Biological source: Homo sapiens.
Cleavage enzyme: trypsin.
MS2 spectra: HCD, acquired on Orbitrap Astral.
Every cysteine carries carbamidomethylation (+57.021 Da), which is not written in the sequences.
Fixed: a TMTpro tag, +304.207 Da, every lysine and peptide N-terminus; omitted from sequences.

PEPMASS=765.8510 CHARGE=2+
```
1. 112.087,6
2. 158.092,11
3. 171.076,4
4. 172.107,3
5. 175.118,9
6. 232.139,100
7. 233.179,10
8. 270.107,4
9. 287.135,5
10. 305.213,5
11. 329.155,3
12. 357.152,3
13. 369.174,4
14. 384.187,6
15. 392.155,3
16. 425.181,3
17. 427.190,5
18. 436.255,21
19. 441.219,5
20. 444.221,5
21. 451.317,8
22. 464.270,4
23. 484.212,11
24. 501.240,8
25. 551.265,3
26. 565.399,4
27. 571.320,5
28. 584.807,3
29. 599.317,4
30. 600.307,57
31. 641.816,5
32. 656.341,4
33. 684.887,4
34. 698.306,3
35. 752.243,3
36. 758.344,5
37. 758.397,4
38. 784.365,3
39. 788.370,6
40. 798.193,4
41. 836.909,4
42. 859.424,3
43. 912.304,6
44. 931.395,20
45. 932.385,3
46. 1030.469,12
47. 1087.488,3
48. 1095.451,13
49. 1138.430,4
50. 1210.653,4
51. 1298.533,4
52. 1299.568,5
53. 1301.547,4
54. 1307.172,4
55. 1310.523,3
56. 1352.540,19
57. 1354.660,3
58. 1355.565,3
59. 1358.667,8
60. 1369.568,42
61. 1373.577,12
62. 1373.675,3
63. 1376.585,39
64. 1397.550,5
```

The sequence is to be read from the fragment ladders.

At charge 2+, a precursor m/z of 765.8510 gives a neutral mass of 1529.687 Da.

y ions read from the C-terminal end; the starting point is water plus a proton (19.018):
y1 175.118: +156.100 = R
y2 232.139: +57.021 = G
y4 444.221: +212.082 = a gap consistent with D + P
y5 501.240: +57.019 = G
y6 600.307: +99.067 = V
y ion 932.385: +332.078 = an unassigned stretch
y ion 1095.451: +163.066 = Y
From the last y ion to the intact peptide (MH+): 435.24 = M with the terminal +304.21

The b-ion series, read from the N-terminus, with a start of 1.007 (one proton):
b1 436.255: +435.248 = M with the terminal +304.21
b2 599.317: +163.062 = Y
b3 656.341: +57.024 = G
b5 931.395: +275.054 = a gap consistent with C(+57.02) + D
b6 1030.469: +99.074 = V
b7 1087.488: +57.019 = G
b9 1299.568: +212.080 = a gap consistent with D + P
Taking water and the last b ion from MH+ leaves 213.12 = a gap consistent with G + R, or N + V

What the steps support is MYG<gap 275.054>VG<gap 212.080>GR; they leave the rest open.

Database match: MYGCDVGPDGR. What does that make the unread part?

C[Carbamidomethyl]D weighs 275.058, for the gap of 275.054.
PD weighs 212.080, for the gap of 212.080.
Its calculated mass is 1529.693 Da, and the precursor gives 1529.687.

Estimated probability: 0.99
Annotated peaks: y2 at 232.14 | y6 at 600.31 | b1 at 436.26 | b5 at 931.40 | y10 at 1095.45 | b6 at 1030.47 | y5-17 at 484.21 | y1-17 at 158.09 | y1 at 175.12 | y5 at 501.24 | Imm-R-17 at 112.09 | b9 at 1299.57 | y4-17 at 427.19 | tag ion at 305.21 | y4 at 444.22 | a2 at 571.32 | b3 at 656.34 | b2 at 599.32 | GPD internal at 270.11 | DVGP internal at 369.17 | y3-18 at 329.16 | y9 at 932.39 | y7-17 at 698.31 | b7 at 1087.49